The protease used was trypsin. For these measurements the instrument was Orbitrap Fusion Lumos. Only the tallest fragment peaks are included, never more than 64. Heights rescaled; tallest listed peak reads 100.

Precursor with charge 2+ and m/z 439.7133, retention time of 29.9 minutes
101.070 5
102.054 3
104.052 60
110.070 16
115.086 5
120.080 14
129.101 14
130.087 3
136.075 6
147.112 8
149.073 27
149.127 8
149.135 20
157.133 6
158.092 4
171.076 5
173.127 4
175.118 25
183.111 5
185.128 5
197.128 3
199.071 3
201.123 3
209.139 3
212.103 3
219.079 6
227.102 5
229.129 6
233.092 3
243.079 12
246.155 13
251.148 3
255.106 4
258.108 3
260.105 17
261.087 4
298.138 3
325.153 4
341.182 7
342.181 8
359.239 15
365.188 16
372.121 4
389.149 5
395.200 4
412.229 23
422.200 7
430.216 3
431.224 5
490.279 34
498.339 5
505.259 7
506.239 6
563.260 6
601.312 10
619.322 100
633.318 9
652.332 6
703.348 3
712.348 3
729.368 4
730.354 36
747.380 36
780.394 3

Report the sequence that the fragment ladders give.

With a charge of 2+, the precursor at m/z 439.7133 amounts to 877.412 Da as a neutral molecule.

y-ion ladder, read starting at the C-terminus, from H2O plus a proton (19.018):
y1 175.118: +156.100 = R
y2 246.155: +71.037 = A
y3 359.239: +113.084 = L/I
y4 490.279: +131.040 = M
y5 619.322: +129.043 = E
y6 747.380: +128.058 = Q
Remaining mass between the last y ion and MH+: 131.04 = M

b ions: N-terminus first, starting mass one proton (1.007):
b2 260.105: +259.098 = a gap that could be C(+57.02) + V, or M + Q
b3 389.149: +129.044 = E

Sequence matched: MQEMIAR (theoretical mass 877.415 Da). The steps do not tell L from I, so the letters chosen there are not shown by the ladders.

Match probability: 99%
Marked peaks:
- Q immonium, 101.070
- E immonium, 102.054
- M immonium, 104.052
- internal-IA-CO, 157.133
- y1-NH3, 158.092
- y1, 175.118
- internal-IA, 185.128
- y2-NH3, 229.129
- b2-NH3, 243.079
- y2, 246.155
- internal-QE, 258.108
- b2, 260.105
- internal-EM, 261.087
- y3, 359.239
- y6-H2O²⁺, 365.188
- b3-NH3, 372.121
- b3, 389.149
- y4, 490.279
- y5-H2O, 601.312
- y5, 619.322
- y6-H2O, 729.368
- y6-NH3, 730.354
- y6, 747.380